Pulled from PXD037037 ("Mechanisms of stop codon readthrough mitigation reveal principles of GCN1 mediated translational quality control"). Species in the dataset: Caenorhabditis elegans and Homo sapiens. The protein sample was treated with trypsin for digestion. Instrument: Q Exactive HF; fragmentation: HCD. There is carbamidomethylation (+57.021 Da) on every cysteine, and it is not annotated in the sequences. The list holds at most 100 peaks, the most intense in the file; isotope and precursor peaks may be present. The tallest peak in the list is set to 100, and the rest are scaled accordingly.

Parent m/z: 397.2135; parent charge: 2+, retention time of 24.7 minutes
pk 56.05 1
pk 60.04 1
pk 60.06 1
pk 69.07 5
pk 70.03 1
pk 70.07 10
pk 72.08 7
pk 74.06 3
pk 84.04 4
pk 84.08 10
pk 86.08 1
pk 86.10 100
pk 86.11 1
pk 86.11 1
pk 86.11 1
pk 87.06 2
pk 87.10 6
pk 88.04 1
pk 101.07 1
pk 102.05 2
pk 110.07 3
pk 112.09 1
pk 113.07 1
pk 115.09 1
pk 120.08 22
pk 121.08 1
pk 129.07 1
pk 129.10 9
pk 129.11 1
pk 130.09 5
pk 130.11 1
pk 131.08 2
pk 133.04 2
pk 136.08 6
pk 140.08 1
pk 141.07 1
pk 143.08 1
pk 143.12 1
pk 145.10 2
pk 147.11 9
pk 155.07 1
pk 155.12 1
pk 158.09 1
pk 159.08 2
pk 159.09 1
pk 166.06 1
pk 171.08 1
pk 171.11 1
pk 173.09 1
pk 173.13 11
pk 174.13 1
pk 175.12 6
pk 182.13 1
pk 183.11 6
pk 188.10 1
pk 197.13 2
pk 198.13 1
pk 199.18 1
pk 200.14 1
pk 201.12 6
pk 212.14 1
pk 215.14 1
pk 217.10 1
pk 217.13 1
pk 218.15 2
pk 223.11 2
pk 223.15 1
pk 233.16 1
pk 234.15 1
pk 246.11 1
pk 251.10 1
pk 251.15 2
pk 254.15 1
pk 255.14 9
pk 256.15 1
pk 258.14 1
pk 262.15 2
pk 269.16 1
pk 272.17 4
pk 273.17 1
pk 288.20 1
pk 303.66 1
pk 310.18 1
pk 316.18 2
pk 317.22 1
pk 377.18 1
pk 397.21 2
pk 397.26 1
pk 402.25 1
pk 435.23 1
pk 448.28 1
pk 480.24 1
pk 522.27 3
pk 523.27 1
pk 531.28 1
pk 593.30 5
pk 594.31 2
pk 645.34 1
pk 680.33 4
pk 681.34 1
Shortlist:
* ISASYPR (0.99)
Mods: none | Chemical formula: C35H56N10O11 | Theoretical neutral mass: 792.4130 Da | Precursor mass error: -0.7 ppm | Matched intensity: 56% | Bonds covered: 5 of 6 | From protein: Glycoprotein endo-alpha-1,2-mannosidase-like protein (MANEAL, Q5VSG8) | Residues: 137-143 | Protein's organism: Homo sapiens | Observed mass: 792.412 Da | Residues whose order the peaks leave open: A3-S4
Matched peaks:
  175.12 y1
  272.17 y2
  435.23 y3
  593.30 y5
  680.33 y6
  201.12 b2
  158.09 y1-NH3
  255.14 y2-NH3
  183.11 b2-H2O
  254.15 b3-H2O
  173.13 a2
  131.08 int(SA-CO)
  141.07 int(SA-H2O)
  159.08 int(SA)
  223.11 int(SY-CO)
  246.11 int(SAS)
  251.10 int(SY)
  60.04 S immonium
  70.07 P immonium
  86.10 L/I immonium
  112.09 R-NH3 immonium
  129.11 R immonium
  136.08 Y immonium
  174.13 a2 13C
  256.15 y2-NH3 13C
  273.17 y2 13C
  594.31 y5 13C
  681.34 y6 13C